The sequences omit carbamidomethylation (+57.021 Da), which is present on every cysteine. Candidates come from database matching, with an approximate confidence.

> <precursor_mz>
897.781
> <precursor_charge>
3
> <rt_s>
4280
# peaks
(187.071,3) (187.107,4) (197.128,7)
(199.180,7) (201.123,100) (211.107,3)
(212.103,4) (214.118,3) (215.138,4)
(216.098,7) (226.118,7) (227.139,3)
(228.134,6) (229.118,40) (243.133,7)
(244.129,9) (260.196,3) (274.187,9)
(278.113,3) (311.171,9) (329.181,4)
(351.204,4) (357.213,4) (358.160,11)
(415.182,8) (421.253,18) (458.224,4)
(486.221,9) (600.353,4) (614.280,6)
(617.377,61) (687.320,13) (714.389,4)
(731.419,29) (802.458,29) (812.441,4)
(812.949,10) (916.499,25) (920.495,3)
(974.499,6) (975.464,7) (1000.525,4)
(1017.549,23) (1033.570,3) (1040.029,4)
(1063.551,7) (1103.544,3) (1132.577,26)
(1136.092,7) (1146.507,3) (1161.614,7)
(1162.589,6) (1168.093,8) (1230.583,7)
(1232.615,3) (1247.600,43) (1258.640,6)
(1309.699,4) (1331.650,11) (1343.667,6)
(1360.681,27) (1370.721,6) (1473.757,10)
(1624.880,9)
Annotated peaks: 274.187 -> y2, 421.253 -> y3, 617.377 -> y5, 731.419 -> y6, 802.458 -> y7, 916.499 -> y8, 1017.549 -> y9, 1132.577 -> y10, 1247.600 -> y11, 1360.681 -> y12, 1473.757 -> y13, 229.118 -> b2, 358.160 -> b3, 415.182 -> b4, 486.221 -> b5, 614.280 -> b6, 1331.650 -> b12, 600.353 -> y5-NH3, 714.389 -> y6-NH3, 1000.525 -> y9-NH3, 1230.583 -> y11-NH3, 1343.667 -> y12-NH3, 211.107 -> b2-H2O, 201.123 -> a2, 458.224 -> a5, 187.071 -> int EG, 197.128 -> int PV, 212.103 -> int NP, 215.138 -> int LE-CO, 216.098 -> int TN, 243.133 -> int LE, 244.129 -> int DK, 311.171 -> int NPV, 357.213 -> int IDK
Suggested sequence: DLEGAQTM[+15.9949]IDKIIDDTNANPVFVR (99%)
Formula: C115H187N31O41S; Monoisotopic mass: 2690.3221 Da; Explained intensity: 78%; Bonds covered: 16 of 23; From protein: Plant heme peroxidase family profile domain-containing protein (PTTT1_LOCUS40768, A0A8J9TAI0); Measured neutral mass: 2690.321 Da; Residues whose order the peaks leave open: D1-L2, T7-K11, P20-V21, V23-R24

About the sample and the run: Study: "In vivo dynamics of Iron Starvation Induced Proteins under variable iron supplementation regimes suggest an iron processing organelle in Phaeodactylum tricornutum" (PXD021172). Taxonomy: Phaeodactylum tricornutum. The sample: material: cells. Proteins were proteolysed with trypsin. For these measurements the instrument was Q Exactive Plus.